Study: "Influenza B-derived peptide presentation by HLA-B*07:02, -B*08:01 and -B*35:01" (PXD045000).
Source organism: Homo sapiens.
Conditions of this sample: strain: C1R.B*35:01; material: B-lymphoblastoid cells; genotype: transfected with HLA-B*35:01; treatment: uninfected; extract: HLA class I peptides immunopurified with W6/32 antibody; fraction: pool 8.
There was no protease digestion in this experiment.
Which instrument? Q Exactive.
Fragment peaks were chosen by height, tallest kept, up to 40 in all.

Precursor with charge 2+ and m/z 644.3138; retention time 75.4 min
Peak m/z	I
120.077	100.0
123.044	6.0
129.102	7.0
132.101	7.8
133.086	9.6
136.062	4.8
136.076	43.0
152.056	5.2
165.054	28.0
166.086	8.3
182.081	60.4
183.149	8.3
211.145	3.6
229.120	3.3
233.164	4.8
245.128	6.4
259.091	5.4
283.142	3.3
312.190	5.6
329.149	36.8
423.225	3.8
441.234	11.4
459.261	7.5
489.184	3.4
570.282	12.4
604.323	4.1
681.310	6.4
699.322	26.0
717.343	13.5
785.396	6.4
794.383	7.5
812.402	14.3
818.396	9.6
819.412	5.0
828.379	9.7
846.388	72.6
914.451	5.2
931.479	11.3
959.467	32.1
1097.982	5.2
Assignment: FPLTEEEIFY [very high]
Modifications: none
Formula: C63H86N10O19
Calculated monoisotopic mass: 1286.6071 Da
Precursor error: +4.6 ppm
Source protein: EF-hand calcium-binding domain-containing protein 7 (EFCAB7, A8K855)
Residues: 27-36
Species: Homo sapiens
Measured neutral mass: 1286.613 Da
Order not fixed by the main ion series: F1-P2, L3-T4
Peaks accounted for: 136.076 [immonium Y] | 182.081 [y1] | 183.149 [int. PL-28] | 211.145 [int. PL] | 245.128 [b2] | 259.091 [int. EE] | 312.190 [int. PLT] | 329.149 [y2] | 441.234 [int. PLTE] | 459.261 [b4] | 489.184 [int. TEEE] | 699.322 [int. PLTEEE] | 717.343 [b6] | 818.396 [a7] | 828.379 [b7-18] | 846.388 [b7] | 931.479 [a8] | 959.467 [b8]